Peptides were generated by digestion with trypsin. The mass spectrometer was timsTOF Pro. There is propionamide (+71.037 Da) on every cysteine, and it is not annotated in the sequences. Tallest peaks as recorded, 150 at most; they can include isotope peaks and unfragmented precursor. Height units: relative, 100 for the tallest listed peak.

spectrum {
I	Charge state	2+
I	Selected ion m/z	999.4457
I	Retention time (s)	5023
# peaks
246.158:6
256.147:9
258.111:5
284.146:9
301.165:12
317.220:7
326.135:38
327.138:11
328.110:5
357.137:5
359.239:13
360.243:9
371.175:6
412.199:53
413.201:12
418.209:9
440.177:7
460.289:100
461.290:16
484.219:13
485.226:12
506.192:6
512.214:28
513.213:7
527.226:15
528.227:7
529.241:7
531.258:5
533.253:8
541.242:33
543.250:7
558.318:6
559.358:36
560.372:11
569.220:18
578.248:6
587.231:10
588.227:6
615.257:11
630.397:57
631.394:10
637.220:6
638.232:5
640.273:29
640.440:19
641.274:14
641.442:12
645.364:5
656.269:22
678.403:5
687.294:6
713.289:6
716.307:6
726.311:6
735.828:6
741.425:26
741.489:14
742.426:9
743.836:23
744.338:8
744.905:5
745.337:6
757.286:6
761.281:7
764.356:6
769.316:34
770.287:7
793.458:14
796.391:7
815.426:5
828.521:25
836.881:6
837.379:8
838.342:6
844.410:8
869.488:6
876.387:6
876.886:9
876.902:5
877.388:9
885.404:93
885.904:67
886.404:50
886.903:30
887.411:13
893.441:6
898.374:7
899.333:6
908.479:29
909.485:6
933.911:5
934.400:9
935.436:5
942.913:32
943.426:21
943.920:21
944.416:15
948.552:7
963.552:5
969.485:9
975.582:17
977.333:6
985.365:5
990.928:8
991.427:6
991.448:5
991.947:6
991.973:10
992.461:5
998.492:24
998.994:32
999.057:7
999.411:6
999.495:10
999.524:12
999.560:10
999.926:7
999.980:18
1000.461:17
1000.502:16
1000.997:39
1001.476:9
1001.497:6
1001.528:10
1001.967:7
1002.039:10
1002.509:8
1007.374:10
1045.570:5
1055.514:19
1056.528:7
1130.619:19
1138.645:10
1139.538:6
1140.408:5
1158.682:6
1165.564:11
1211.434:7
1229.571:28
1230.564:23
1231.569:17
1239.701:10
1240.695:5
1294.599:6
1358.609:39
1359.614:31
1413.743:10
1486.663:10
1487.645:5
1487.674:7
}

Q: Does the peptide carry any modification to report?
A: Yes, the peptide has acetylation on the N-terminus and oxidation on M8.

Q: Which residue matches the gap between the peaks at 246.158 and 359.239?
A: The spacing comes out at 113.081. That corresponds to leucine or isoleucine (L/I), residue mass 113.084.

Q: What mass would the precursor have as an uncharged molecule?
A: Computed: 1996.877 Da. Method: (m/z − 1.00728) × 2.

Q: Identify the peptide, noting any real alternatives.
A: [+42.0106]-ADPWQECM[+15.9949]DYAVTLAR
P(correct): 0.99

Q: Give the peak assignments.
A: 246.158 y2, 258.111 int. QE, 326.135 b3, 327.138 b3 13C, 359.239 y3, 412.199 int. PWQ, 413.201 int. PWQ 13C, 460.289 y4, 461.290 y4 13C, 484.219 a4, 512.214 b4, 513.213 b4 13C, 527.226 int. DPWQ, 528.227 int. DPWQ 13C, 541.242 int. PWQE, 559.358 y5, 630.397 y6, 631.394 y6 13C, 640.273 b5, 641.274 b5 13C, 743.836 y12++, 744.338 y12++ 13C, 769.316 b6, 793.458 y7, 836.881 y13++, 837.379 y13++ 13C, 876.387 y14-H2O++, 876.886 y14-NH3++, 877.388 y14-NH3++ 13C, 885.404 y14++, 885.904 y14++ 13C, 886.404 y14++ 13C2, 886.903 y14++ 13C3, 908.479 y8, 909.485 y8 13C, 933.911 y15-H2O++, 934.400 y15-NH3++, 942.913 y15++, 990.928 prec-NH3++, 991.427 prec-NH3++ 13C, 1055.514 y9, 1165.564 y10-CH4SO, 1229.571 y10, 1230.564 y10 13C, 1231.569 y10 13C2, 1358.609 y11, 1359.614 y11 13C, 1486.663 y12, 1487.674 y12 13C

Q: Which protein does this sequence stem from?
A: Inositol monophosphatase 1 (IMPA1, P29218), residues 2 to 17.

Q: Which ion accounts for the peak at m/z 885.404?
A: The signal at m/z 885.404 is annotated y14++: the last 14 residues (PWQECMDYAVTLAR), charge 2+.

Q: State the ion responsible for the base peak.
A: Peak m/z 460.289 -> y4: the last 4 residues (TLAR), charge 1+.